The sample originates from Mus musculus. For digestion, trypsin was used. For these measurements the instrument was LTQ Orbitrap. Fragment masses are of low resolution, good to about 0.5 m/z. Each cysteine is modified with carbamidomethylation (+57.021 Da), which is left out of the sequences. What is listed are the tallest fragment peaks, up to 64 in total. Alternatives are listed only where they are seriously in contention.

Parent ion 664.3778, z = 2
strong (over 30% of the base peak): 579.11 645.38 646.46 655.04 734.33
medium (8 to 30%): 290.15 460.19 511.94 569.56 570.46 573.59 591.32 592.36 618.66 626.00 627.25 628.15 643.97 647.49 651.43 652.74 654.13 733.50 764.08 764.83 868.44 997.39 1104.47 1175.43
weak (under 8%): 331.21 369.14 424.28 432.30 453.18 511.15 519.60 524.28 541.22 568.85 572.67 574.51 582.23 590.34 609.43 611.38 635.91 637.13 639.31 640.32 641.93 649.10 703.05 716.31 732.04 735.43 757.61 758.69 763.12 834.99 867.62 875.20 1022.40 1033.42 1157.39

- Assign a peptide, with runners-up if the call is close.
  GLCEK[+6.0201]PLASAAAK[+6.0201] [near certain, 99%]

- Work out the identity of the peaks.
  y5 453.18; b4 460.19; y6 524.28; y11^2+ 579.11; y12^2+ 635.91; precursor-H2O^2+ 655.04; y8-H2O 716.31; y8 734.33; y8 M+1 735.43; y9 868.44; y10 997.39; b10 1033.42; b11 1104.47; b12 1175.43

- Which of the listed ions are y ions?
  y5, y6, y8, y9, y10, y11 and y12.